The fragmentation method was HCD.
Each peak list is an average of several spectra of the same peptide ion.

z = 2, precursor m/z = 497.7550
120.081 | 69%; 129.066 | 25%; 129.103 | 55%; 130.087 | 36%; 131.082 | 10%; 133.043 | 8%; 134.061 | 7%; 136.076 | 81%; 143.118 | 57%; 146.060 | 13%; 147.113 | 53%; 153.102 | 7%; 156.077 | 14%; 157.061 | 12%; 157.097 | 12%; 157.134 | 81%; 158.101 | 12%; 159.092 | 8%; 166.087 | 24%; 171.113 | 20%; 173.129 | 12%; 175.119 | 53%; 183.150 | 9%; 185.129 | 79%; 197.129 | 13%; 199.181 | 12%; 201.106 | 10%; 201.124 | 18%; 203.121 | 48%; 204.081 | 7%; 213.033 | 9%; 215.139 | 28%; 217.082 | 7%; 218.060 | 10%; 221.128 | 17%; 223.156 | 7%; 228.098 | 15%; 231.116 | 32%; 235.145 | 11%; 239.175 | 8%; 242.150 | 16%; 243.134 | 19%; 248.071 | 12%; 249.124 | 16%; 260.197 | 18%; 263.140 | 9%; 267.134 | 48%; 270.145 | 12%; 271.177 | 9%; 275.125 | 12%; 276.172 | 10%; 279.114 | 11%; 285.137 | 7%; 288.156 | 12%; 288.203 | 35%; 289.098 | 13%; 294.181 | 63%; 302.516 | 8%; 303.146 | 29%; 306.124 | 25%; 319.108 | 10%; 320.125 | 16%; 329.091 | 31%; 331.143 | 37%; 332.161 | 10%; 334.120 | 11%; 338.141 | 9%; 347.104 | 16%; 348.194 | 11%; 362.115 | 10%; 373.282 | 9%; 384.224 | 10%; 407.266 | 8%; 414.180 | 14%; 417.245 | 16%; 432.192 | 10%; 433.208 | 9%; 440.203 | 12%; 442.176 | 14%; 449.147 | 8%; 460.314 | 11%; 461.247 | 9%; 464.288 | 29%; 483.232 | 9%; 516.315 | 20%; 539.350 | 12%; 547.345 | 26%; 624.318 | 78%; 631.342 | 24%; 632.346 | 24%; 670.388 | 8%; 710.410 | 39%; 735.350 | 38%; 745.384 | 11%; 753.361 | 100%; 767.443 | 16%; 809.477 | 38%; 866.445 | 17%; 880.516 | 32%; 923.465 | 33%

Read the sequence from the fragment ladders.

Given a precursor m/z of 497.7550 and a charge of 2+, the neutral mass equals 993.495 Da.

The y ladder begins at 19.018 (water plus a proton) and is read from the C-terminus:
y1 147.113: +128.095 = K
y2 294.181: +147.068 = F
y3 407.266: +113.085 = L/I
y4 464.288: +57.022 = G
y? 624.318: +160.030 = a gap, perhaps C + G
y? 753.361: +129.043 = E
y? 866.445: +113.084 = L/I
y? 923.465: +57.020 = G
Difference between MH+ and the last y ion: 71.04 = A

b ladder from the N-terminus, baseline proton = 1.007:
b? 129.066: +128.059 = a gap, perhaps Q, or A + G
b? 242.150: +113.084 = L/I

That gives AGLE(160.030 Da)GLFK; these steps do not settle the rest. Each L may be isoleucine.

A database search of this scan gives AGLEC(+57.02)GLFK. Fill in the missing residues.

160.030: C(+57.02), 160.031 by calculation
Its calculated mass is 993.495 Da, and the precursor gives 993.495.

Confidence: 99%
Ion assignments:
ion	m/z
y1 +K	147.113
y2 +F	294.181
y3 +L	407.266
y4 +G	464.288
y5 +C(+57.02)	624.318
y6 +E	753.361
y7 +L	866.445
y8 +G	923.465
b2 +AG	129.066
b3 +L	242.150
y1-H2O	129.103
y1-NH3	130.087
y2-H2O	276.172
y6-H2O	735.350
int. EC(+57.02)G-H2O	329.091
int. C(+57.02)GL	331.143
int. EC(+57.02)G	347.104
Imm-F	120.081
Imm-C(cam)	133.043